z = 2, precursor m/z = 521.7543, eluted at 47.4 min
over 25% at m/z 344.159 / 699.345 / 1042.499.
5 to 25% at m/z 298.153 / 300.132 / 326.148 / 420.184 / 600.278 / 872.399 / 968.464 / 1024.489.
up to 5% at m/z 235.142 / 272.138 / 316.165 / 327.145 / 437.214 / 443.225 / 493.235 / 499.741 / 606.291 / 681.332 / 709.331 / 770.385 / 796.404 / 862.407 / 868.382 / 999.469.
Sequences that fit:
1. T[Dehydrated]PYVYFDR [0.85]
Modifications: dehydration on T1; Elemental formula: C51H67N11O13; Calculated monoisotopic mass: 1041.4920 Da; Precursor error: +2.0 ppm; Matched intensity: 78%; Cleavages seen: 5 of 7; From protein: Uncharacterized protein (SAMN05444388_11023, A0A1M5SJM9); Protein positions: 100-107; Taxon: Flavobacterium johnsoniae
Fragment ions:
272.138: y2-H2O
316.165: a3
326.148: b3-H2O
344.159: b3
420.184: y3-NH3
437.214: y3
443.225: b4
600.278: y4
606.291: b5
681.332: y5-H2O
699.345: y5
862.407: y6
868.382: b7
1042.499: precursor

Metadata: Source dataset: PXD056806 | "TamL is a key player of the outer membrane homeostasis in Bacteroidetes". The biological source of the sample is Flavobacterium johnsoniae. Experimental condition: medium: CYE medium. Digestion protease: trypsin. Recorded on timsTOF Pro.